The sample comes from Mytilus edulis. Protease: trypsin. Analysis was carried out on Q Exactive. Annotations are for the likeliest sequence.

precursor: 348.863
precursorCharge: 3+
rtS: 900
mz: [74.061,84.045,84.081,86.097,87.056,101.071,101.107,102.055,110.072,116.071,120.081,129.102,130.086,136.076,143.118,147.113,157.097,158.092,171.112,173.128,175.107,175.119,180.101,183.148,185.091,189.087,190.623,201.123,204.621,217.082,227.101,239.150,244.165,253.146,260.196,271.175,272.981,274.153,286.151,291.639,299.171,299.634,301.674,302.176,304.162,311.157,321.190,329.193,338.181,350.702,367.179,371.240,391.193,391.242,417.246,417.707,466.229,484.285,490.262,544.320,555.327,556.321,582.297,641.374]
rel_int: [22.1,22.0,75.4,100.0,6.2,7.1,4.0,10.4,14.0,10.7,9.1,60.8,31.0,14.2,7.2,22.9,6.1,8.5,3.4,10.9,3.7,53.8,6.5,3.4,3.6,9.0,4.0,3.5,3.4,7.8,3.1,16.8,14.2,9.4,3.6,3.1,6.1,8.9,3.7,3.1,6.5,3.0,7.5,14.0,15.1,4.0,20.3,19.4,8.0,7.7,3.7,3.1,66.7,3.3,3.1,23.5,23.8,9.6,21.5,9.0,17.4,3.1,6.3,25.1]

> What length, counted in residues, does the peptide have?
It contains 10 residues.

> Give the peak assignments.
  175.119 y(1)+ +R
  304.162 y(2)+ +E
  391.193 y(3)+ +S
  490.262 y(4)+ +V
  484.285 b(5)+
  555.327 b(6)+ +A
  158.092 y(1)-NH3+
  286.151 y(2)-H2O+
  239.150 b(2)-H2O+
  120.081 b(2)-H2O++
  101.107 a(1)+
  299.171 QGL internal
  84.045 Imm-E-H2O
  84.081 Imm-K-NH3
  86.097 Imm-L/I
  101.071 Imm-Q
  102.055 Imm-E

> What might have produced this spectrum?
KQGLGAVSER (prob. 98%)